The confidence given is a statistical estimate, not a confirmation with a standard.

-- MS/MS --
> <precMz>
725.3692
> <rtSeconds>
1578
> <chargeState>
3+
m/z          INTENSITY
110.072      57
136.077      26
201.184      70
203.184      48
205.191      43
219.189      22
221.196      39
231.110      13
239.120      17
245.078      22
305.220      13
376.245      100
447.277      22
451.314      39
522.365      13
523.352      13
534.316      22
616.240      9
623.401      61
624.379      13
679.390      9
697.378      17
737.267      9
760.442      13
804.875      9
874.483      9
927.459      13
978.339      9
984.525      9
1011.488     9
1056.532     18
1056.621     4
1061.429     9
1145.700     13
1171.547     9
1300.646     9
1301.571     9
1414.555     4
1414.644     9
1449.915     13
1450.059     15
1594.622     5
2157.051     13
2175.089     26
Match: (+304.21)-AASYTEEDENHTAK(+304.21)
Conf.: 0.99
Modifications: an iTRAQ 8-plex tag on the N-terminus and an iTRAQ 8-plex tag on K14; Elemental formula: C78[13C]14H144N24[15N]2O34; Calculated monoisotopic mass: 2173.0749 Da; Error: +5.0 ppm; Backbone bonds with an ion: 10 of 13; Precursor neutral mass: 2173.086 Da; Residues the ladder does not order: A2-S3, T5-E6, E9-N10
Explained peaks:
110.07  immonium H
136.08  immonium Y
245.08  internal ED
376.25  b1+
451.31  y1+
522.37  y2+
534.32  b3+
623.40  y3+
697.38  b4+
927.46  b6+
1056.53  b7+
1171.55  b8+
1414.64  b10+

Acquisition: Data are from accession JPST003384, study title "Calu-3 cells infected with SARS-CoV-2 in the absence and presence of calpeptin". Sampled organism(s): Homo sapiens. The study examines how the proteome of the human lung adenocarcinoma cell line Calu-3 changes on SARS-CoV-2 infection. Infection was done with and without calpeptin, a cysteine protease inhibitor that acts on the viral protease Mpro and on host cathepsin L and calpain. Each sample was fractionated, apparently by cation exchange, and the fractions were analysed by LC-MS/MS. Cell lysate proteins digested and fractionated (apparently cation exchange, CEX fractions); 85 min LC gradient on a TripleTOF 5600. Recorded for this sample: strain: Calu-3; material: cells. The protease here was trypsin. The spectra were recorded on TripleTOF 5600.